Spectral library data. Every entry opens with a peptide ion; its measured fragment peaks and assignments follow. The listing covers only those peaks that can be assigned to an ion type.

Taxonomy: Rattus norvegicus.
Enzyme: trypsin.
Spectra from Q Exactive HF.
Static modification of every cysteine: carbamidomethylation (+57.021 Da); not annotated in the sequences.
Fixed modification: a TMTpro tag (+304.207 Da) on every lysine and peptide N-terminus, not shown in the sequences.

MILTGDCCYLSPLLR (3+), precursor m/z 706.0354
136.076	79	imm(Y)
159.076	8	internal-TG
175.119	43	y(1)
183.149	10	internal-PL-CO
197.128	9	internal-LT-H2O
201.123	11	internal-LS
211.144	11	internal-PL
215.139	9	internal-LT
274.103	19	internal-TGD
305.214	32	intact tag
436.255	42	b(1)
481.313	12	y(4)-NH3
498.340	55	y(4)
549.339	82	b(2)
585.372	89	y(5)
662.423	100	b(3)
698.456	99	y(6)
763.471	39	b(4)
802.481	11	b(5)-H2O
820.494	9	b(5)
861.519	76	y(7)
917.508	10	b(6)-H2O
935.519	42	b(6)
1003.536	14	y(8)-H2O
1021.550	47	y(8)
1095.549	13	b(7)
1181.579	11	y(9)
Estimated confidence: high